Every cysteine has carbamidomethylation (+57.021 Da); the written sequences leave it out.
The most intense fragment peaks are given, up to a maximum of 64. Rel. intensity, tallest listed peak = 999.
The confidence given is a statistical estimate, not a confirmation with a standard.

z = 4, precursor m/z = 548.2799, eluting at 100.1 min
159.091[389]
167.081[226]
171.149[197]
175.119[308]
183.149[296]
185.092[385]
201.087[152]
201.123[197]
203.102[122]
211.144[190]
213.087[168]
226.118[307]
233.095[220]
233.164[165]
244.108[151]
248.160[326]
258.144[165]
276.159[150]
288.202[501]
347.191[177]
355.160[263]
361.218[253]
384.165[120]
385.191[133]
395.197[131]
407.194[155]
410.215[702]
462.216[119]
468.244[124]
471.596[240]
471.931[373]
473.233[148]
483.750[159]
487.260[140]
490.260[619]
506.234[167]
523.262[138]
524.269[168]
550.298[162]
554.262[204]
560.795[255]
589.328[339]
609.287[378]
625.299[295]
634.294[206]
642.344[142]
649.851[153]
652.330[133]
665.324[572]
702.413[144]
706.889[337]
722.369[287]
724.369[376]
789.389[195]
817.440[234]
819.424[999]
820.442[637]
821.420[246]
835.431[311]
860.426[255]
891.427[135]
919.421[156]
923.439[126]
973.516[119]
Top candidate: AKELAEANGWFLAHQFETK
Conf.: fairly confident
Other possibilities: none found
PTMs: none
Monoisotopic mass: 2189.0906 Da
Intensity explained: 14%
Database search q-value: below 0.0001
Source protein: Cysteine synthase B (cysK, Q5LR83)
Position in protein: 136-154
Species: Ruegeria pomeroyi
Measured neutral mass: 2189.090 Da
Ions assigned: {"159.09": "W immonium", "248.16": "y2", "395.20": "y6^2", "487.26": "y8^2", "524.27": "y4", "560.80": "y9^2", "642.34": "b6", "652.33": "y5", "789.39": "y6", "860.43": "y7", "973.52": "y8"}
Probable co-eluting peptide: ETPQEIKDLVESVR (3+), giving y1 175.12, y3 361.22, y4 490.26, y5 589.33, y6 702.41, y7 817.44

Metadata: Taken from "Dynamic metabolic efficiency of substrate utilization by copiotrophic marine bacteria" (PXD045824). Organisms in this study: Alteromonas macleodii and Ruegeria pomeroyi DSS-3. Sample details: strain: DSS-3; material: cells; medium: acetate. Digested with trypsin. The instrument was Orbitrap Fusion.